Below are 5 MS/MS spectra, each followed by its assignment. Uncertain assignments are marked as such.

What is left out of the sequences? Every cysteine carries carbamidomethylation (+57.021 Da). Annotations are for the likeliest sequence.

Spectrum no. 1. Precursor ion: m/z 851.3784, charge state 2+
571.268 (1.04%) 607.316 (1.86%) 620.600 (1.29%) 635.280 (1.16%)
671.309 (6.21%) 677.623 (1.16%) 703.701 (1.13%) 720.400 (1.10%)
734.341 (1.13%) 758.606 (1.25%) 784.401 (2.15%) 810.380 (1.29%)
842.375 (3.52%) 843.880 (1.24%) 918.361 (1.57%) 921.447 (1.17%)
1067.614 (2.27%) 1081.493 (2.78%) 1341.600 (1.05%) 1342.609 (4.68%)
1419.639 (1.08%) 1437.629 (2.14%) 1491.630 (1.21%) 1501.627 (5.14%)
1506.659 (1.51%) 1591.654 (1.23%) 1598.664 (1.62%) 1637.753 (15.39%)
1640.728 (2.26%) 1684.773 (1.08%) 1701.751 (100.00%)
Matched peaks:
| m/z | ion |
|---|---|
| 607.32 | y5-CH4SO |
| 671.31 | y5 |
| 720.40 | y6-CH4SO |
| 784.40 | y6 |
| 842.38 | precursor-H2O(2+) |
| 918.36 | b7 |
| 921.45 | y7 |
| 1081.49 | y8 |
| 1341.60 | y10 |
| 1437.63 | y11-CH4SO |
| 1501.63 | y11 |
| 1701.75 | precursor |
Match: ISCPYCHITFTM[Oxidation]R
Match confidence: 90%
Matched intensity: 75% | Bond coverage: 6 of 12 | Species: Mus musculus | Measured neutral mass: 1700.742 Da

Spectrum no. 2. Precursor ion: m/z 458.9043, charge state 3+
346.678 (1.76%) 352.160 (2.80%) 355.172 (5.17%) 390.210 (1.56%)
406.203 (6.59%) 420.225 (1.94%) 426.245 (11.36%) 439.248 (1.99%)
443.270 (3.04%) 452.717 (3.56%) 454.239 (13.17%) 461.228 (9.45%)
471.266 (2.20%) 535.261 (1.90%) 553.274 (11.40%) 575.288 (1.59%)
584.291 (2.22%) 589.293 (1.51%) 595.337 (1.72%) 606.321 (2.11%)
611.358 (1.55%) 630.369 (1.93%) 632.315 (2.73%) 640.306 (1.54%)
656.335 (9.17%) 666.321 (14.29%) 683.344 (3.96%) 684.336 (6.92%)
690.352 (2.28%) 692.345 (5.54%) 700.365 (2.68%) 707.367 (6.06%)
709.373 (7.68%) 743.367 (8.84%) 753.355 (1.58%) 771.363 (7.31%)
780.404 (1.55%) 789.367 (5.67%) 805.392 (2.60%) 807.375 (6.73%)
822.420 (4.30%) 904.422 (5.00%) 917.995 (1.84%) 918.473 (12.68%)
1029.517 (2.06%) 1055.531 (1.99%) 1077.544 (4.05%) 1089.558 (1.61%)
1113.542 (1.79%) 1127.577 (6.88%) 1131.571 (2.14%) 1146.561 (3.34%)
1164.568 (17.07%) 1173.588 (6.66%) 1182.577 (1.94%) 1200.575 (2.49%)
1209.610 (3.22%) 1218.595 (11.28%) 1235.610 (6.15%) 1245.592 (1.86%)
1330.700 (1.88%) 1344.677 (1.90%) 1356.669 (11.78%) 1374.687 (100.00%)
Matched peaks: -
Match: none found
Measured neutral mass: 1373.691 Da

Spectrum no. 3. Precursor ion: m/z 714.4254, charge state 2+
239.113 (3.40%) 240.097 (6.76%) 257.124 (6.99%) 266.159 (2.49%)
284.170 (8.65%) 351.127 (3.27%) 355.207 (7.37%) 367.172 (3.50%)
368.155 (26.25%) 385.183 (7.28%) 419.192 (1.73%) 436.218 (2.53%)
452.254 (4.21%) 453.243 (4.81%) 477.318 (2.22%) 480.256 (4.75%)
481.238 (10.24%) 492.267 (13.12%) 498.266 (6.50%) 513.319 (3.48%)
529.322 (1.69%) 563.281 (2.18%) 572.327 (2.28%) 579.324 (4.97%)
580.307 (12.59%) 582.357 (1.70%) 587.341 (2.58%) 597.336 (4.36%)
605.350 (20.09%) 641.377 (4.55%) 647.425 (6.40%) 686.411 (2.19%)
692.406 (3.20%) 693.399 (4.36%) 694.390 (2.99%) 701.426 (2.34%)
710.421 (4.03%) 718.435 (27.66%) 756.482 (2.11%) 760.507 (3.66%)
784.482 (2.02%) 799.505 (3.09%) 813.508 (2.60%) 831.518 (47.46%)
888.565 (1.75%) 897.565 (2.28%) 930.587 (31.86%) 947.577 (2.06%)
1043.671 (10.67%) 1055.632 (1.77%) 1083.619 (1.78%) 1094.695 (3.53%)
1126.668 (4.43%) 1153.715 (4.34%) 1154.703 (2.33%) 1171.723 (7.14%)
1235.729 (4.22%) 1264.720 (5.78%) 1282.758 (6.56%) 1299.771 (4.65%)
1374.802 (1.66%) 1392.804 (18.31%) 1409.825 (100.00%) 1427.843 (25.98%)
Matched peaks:
| m/z | ion |
|---|---|
| 239.11 | b2-H2O |
| 240.10 | b2-NH3 |
| 257.12 | b2 |
| 498.27 | b9-NH3(2+) |
| 597.34 | b5 |
| 641.38 | b11(2+) |
| 813.51 | y7-H2O |
| 831.52 | y7 |
| 1153.72 | y10-H2O |
| 1154.70 | y10-NH3 |
| 1171.72 | y10 |
| 1264.72 | b11-NH3 |
| 1282.76 | y11-NH3 |
| 1299.77 | y11 |
| 1427.84 | precursor |
Match: QQRIASSLQLRK
Match confidence: 35%
Other candidates: other (prob. 65%)
Measured neutral mass: 1426.836 Da

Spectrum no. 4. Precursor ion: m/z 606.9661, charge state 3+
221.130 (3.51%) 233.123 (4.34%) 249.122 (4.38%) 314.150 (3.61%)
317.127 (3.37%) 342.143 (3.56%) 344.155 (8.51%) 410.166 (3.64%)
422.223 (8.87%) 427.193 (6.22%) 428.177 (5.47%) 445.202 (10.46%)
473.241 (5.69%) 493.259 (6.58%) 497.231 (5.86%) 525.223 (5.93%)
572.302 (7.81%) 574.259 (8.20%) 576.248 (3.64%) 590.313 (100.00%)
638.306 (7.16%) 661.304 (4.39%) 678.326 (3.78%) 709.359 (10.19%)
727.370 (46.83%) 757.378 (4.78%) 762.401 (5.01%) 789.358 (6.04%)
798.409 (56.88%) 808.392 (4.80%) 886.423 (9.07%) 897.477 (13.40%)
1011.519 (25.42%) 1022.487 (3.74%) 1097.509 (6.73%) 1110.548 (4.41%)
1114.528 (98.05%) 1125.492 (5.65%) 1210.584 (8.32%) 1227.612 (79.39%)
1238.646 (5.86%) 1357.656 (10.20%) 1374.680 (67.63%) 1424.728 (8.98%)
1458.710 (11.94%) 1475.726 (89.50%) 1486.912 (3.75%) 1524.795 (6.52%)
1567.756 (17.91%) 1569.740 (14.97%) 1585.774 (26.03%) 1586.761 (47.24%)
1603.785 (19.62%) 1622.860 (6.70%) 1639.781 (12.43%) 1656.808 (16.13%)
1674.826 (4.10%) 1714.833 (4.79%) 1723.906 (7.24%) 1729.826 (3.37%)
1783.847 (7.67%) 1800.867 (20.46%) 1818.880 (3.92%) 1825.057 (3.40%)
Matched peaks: -
Match: no reliable match
Measured neutral mass: 1817.876 Da

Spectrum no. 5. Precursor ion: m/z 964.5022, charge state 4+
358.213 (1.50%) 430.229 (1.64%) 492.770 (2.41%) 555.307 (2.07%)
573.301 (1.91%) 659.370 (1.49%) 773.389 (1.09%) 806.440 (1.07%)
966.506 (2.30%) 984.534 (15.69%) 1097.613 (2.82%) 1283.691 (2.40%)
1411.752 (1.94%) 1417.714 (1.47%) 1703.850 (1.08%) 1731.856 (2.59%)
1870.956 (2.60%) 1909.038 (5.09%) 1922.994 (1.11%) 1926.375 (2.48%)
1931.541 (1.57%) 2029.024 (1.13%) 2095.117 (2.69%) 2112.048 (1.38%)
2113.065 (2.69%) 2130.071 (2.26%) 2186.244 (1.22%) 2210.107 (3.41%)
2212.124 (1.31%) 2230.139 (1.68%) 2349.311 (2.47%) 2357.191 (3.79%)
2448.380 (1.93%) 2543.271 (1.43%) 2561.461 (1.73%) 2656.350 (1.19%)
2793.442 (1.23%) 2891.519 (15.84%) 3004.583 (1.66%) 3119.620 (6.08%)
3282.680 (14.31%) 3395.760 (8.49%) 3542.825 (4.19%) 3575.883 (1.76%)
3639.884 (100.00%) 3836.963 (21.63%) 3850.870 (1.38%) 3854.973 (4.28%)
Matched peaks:
| m/z | ion |
|---|---|
| 358.21 | internal PFL |
| 430.23 | y4 |
| 492.77 | y9(2+) |
| 573.30 | b5 |
| 659.37 | y6 |
| 806.44 | y14(2+) |
| 984.53 | y9 |
| 1097.61 | y10 |
| 1283.69 | y11 |
| 1411.75 | y12 |
| 1870.96 | y32(2+) |
| 1909.04 | y17 |
| 2095.12 | y18 |
| 2891.52 | y25 |
| 3004.58 | y26 |
| 3119.62 | y27 |
| 3282.68 | y28 |
| 3395.76 | y29 |
| 3542.83 | y30 |
| 3575.88 | y31-CH4SO |
| 3639.88 | y31 |
| 3854.97 | precursor |
Match: NTPFLYDLVM[Oxidation]THALQWPSLTVQWLPEVTKPEGK
Match confidence: 99%
Matched intensity: 75% | Bond coverage: 17 of 32 | Species: Mus musculus | Measured neutral mass: 3853.980 Da

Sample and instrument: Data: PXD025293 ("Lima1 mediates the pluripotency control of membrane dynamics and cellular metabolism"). Organism(s): Mus musculus. Cleavage enzyme: trypsin. The spectra were recorded on timsTOF Pro. Peaks come from MaxQuant's processed lists, in which most multiply charged fragments are given as 1+.